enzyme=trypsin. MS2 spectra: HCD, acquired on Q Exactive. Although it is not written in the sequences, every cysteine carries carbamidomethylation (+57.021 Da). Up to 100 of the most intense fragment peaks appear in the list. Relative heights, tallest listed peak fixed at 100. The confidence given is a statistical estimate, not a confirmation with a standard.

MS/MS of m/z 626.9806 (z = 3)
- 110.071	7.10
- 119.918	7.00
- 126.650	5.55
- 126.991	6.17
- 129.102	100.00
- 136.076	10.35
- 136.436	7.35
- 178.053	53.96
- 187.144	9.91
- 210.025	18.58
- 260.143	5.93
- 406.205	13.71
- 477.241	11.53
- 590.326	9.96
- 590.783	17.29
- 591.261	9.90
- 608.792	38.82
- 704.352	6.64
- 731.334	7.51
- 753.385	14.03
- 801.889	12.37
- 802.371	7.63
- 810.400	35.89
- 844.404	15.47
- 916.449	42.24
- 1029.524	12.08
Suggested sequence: MKPNQNHIYYIAGSSR
Confidence: 90%
Lower-ranked matches: nothing close
Calculated monoisotopic mass: 1877.9207 Da; Precursor error: -0.4 ppm; Explained intensity: 43%; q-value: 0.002; Order not shown by the fragments: M1-K2, P3-H7, G13-R16
Matched peaks:
- 110.071: H immonium
- 136.076: Y immonium
- 260.143: b2
- 406.205: y4
- 477.241: y5
- 590.326: y6
- 591.261: int(PNQNH)
- 704.352: int(PNQNHI)
- 753.385: y7
- 801.889: y14-17^2
- 810.400: y14^2
- 844.404: b15-17^2
- 916.449: y8
- 1029.524: y9